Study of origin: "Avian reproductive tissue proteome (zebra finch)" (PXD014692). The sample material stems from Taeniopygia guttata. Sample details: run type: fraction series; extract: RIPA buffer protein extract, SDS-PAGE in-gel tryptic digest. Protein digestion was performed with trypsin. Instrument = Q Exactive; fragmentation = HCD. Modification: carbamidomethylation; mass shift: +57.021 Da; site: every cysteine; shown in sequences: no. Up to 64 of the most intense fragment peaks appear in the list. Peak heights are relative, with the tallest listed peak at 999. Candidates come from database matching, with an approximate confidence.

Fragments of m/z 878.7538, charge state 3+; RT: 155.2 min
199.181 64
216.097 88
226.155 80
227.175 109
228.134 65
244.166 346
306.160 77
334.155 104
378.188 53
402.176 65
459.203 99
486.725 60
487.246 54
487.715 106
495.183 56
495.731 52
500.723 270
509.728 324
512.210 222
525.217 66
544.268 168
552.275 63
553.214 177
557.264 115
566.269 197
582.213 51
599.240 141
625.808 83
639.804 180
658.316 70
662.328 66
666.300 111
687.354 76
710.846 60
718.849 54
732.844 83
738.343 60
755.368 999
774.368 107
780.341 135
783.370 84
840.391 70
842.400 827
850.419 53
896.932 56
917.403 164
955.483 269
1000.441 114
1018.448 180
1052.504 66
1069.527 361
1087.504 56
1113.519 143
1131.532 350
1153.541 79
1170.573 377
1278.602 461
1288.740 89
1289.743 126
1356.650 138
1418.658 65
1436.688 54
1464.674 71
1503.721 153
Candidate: FN[Ammonia-loss]GGGHINHTIFWTNLSPNGGGEPK
Confidence: 65%
Lower-ranked matches: none
Observed mass: 2633.240 Da
Fragment annotation:
mz,ion
755.368,y8
842.400,y9
1278.602,b12
1170.573,y12
1069.527,y11
1131.532,b11
244.166,y2
509.728,b10^2+
500.723,b10-H2O^2+
955.483,y10
512.210,internal-PNGGGE
566.269,b11^2+
639.804,b12^2+
1018.448,b10
553.214,b6
544.268,y6
917.403,b9
1503.721,y14
1113.519,b11-H2O
1356.650,y13
780.341,b8
557.264,b11-H2O^2+
1000.441,b10-H2O
666.300,b7
774.368,b14-H2O^2+
334.155,internal-FW
459.203,b9^2+
216.097,internal-TN
783.370,b14^2+
732.844,b13^2+
226.155,y2-H2O
1153.541,y12-NH3
306.160,internal-FW-CO
1464.674,b13
658.316,y7
840.391,b15^2+
1052.504,y11-NH3
525.217,a6
402.176,internal-WTN
228.134,internal-IN
738.343,y8-NH3
896.932,b16^2+
1436.688,a13
487.246,y5
378.188,y8^2+
850.419,y16-H2O^2+